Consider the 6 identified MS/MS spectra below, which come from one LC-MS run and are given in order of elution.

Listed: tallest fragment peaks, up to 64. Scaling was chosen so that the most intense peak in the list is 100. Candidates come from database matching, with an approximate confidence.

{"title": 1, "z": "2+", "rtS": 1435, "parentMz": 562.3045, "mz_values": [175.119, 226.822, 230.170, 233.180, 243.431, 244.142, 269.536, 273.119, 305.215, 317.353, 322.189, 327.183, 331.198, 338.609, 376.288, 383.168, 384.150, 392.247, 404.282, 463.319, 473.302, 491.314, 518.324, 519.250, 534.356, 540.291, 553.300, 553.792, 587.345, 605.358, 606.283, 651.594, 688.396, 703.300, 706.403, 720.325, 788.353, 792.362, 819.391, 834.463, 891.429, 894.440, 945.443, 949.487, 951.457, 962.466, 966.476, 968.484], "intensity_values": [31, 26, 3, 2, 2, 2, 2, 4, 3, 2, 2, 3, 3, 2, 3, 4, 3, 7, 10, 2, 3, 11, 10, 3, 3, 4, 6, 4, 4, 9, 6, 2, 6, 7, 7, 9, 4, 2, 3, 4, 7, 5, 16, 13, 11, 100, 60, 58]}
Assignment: (+304.21)-VNSTQDR (firm, 99%)
Elemental formula: C39[13C]7H79N13[15N]2O17
Theoretical neutral mass: 1122.5954 Da
Precursor mass error: -0.8 ppm
Cleavages seen: 6 of 6
Source protein: Lipoprotein (Bd3118, Q6MIN5)
Interpreted peaks: y1 = 175.119 | y2-NH3 = 273.119 | cleaved tag = 305.215 | a1 = 376.288 | b1 = 404.282 | b2 = 518.324 | y4 = 519.250 | prec-H2O²⁺ = 553.300 | prec-NH3²⁺ = 553.792 | b3-H2O = 587.345 | b3 = 605.358 | y5 = 606.283 | b4-H2O = 688.396 | y6-NH3 = 703.300 | b4 = 706.403 | y6 = 720.325 | b5 = 834.463 | b6 = 949.487

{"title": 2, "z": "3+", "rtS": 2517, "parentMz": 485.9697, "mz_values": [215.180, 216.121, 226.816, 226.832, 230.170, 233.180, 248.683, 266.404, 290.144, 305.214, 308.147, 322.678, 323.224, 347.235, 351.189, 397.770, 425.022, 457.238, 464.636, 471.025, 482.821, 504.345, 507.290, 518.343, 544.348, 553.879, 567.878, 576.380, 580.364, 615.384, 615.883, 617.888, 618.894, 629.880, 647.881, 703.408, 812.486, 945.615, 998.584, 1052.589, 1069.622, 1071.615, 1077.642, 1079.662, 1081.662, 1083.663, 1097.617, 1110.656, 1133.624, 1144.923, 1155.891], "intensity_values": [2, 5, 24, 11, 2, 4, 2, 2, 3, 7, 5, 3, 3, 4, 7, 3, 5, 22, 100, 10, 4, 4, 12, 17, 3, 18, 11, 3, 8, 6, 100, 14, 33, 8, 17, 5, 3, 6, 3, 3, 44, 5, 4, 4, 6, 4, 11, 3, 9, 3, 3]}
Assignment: (+304.21)-K(+304.21)GLGAVM(+15.99)R (good, 90%)
Elemental formula: C51[13C]14H116N14[15N]4O16S
Theoretical neutral mass: 1454.8888 Da
Precursor mass error: -1.1 ppm
Cleavages seen: 4 of 7
Source protein: Twitching motility protein (pilT, Q6MGS0)
Interpreted peaks: cleaved tag = 305.214 | b2²⁺ = 397.770 | prec-CH4SO³⁺ = 464.636 | b4²⁺ = 482.821 | b5²⁺ = 518.343 | b6²⁺ = 567.878

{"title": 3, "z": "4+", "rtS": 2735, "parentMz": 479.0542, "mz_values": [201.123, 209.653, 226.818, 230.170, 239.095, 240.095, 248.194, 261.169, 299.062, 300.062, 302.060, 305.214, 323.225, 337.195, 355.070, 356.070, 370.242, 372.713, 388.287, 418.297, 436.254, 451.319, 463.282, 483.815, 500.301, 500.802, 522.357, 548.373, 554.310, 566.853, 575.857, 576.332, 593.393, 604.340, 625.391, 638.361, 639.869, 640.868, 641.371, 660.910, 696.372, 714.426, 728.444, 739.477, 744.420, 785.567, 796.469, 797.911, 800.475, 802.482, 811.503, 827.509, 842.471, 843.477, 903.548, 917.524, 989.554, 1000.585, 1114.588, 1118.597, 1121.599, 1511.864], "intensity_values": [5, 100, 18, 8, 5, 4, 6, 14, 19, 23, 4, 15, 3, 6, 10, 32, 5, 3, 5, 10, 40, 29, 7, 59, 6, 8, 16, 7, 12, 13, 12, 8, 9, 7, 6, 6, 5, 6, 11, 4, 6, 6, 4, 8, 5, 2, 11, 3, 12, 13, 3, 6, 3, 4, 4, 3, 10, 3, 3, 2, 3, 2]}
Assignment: (+304.21)-SAAK(+304.21)PSVAAAK(+304.21) (firm, 99%)
Elemental formula: C67[13C]21H152N16[15N]6O23
Theoretical neutral mass: 1912.1927 Da
Precursor mass error: -2.6 ppm
Cleavages seen: 7 of 10
Source protein: TonB C-terminal domain-containing protein (Bd3768, Q6MGZ7)
Interpreted peaks: cleaved tag = 305.214 | y1 = 451.319 | b2 = 463.282 | b4²⁺ = 483.815 | y2 = 522.357 | b6-H2O²⁺ = 566.853 | b6²⁺ = 575.857 | y3 = 593.393 | b7²⁺ = 625.391 | b8²⁺ = 660.910

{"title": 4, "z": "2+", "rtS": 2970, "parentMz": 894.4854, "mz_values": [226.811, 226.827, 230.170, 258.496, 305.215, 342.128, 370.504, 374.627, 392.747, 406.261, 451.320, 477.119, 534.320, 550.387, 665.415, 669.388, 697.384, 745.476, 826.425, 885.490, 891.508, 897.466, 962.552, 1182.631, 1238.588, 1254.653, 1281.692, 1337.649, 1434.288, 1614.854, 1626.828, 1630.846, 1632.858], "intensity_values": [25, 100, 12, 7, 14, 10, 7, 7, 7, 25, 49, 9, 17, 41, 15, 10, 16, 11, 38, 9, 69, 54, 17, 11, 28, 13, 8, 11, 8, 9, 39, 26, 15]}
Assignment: (+304.21)-TQYEAPEDVK(+304.21) (firm, 99%)
Elemental formula: C67[13C]14H128N14[15N]4O26
Theoretical neutral mass: 1786.9598 Da
Precursor mass error: -2.0 ppm
Cleavages seen: 8 of 9
Source protein: Uncharacterized protein (Bd0274, Q6MR27)
Interpreted peaks: cleaved tag = 305.215 | PED internal = 342.128 | b1 = 406.261 | y1 = 451.320 | b2 = 534.320 | y2 = 550.387 | y3 = 665.415 | a3 = 669.388 | b3 = 697.384 | b4 = 826.425 | prec-H2O²⁺ = 885.490 | y5 = 891.508 | b5 = 897.466 | y6 = 962.552 | b8 = 1238.588 | y8 = 1254.653 | b9 = 1337.649

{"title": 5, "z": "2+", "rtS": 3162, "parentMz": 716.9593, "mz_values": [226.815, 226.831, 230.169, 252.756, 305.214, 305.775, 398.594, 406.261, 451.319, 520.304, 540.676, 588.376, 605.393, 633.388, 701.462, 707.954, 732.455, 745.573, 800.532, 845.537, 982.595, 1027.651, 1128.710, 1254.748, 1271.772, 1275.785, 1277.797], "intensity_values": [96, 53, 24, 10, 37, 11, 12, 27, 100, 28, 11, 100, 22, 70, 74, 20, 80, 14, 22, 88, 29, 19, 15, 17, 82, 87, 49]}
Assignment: (+304.21)-TNIVLHK(+304.21) (firm, 99%)
Elemental formula: C53[13C]14H115N13[15N]4O16
Theoretical neutral mass: 1431.9059 Da
Precursor mass error: -1.3 ppm
Cleavages seen: 6 of 6
Source protein: Pyruvate carboxylase (Bd3861, Q6MGR3)
Interpreted peaks: cleaved tag = 305.214 | b1 = 406.261 | y1 = 451.319 | b2 = 520.304 | y2 = 588.376 | a3 = 605.393 | b3 = 633.388 | y3 = 701.462 | prec-H2O²⁺ = 707.954 | b4 = 732.455 | y4 = 800.532 | b5 = 845.537 | b6 = 982.595 | y6 = 1027.651

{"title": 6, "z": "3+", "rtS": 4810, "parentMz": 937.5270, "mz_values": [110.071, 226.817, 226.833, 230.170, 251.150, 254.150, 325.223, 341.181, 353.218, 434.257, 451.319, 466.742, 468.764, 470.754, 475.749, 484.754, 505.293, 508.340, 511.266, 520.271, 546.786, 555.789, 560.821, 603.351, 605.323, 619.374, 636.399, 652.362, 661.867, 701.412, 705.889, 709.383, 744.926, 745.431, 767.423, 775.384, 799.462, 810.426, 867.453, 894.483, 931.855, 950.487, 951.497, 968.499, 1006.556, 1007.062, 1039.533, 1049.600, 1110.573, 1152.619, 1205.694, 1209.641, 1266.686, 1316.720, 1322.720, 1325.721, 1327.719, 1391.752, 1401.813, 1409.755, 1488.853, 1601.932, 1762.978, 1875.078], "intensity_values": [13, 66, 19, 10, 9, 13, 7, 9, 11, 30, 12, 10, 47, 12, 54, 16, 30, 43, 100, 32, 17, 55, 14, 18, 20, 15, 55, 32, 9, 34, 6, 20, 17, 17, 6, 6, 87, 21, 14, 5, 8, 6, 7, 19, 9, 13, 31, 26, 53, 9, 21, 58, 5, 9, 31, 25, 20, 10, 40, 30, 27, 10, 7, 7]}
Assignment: (+304.21)-EAFGTGTAAVISPVGVLHYQGK(+304.21) (firm, 99%)
Elemental formula: C116[13C]14H206N28[15N]4O36
Theoretical neutral mass: 2809.5624 Da
Precursor mass error: -1.1 ppm
Cleavages seen: 19 of 21
Source protein: branched-chain-amino-acid transaminase (ilvE, Q6MNU9)
Interpreted peaks: Imm-H = 110.071 | LH internal = 251.150 | PVG internal = 254.150 | SPVG internal = 341.181 | PVGV internal = 353.218 | b1 = 434.257 | y1 = 451.319 | y5²⁺ = 468.764 | b2 = 505.293 | y2 = 508.340 | y8²⁺ = 603.351 | y3-NH3 = 619.374 | y3 = 636.399 | b3 = 652.362 | y10²⁺ = 701.412 | b4 = 709.383 | y11²⁺ = 744.926 | y11²⁺ 13C = 745.431 | y4 = 799.462 | b5 = 810.426 | b6 = 867.453 | prec-NH3³⁺ = 931.855 | b7-H2O = 950.487 | b7-H2O 13C = 951.497 | b7 = 968.499 | b18²⁺ = 1006.556 | b18²⁺ 13C = 1007.062 | b8 = 1039.533 | y6 = 1049.600 | b9 = 1110.573 | y8 = 1205.694 | b10 = 1209.641 | b11 = 1322.720 | b12-H2O = 1391.752 | y10 = 1401.813 | b12 = 1409.755 | y11 = 1488.853 | y12 = 1601.932

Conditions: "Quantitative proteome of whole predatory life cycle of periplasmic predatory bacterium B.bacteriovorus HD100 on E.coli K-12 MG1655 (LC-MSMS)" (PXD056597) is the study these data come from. The biological material was derived from Bdellovibrio bacteriovorus HD100. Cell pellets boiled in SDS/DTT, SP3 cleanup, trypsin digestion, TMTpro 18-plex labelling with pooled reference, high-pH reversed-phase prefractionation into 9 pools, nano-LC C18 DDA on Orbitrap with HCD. Recorded for this sample: strain: HD100 and K-12 MG1655; material: cell pellet; genotype: wild type; medium: Ca/HEPES buffer. Proteolysis: trypsin. Note that the instrument was Orbitrap Fusion Lumos.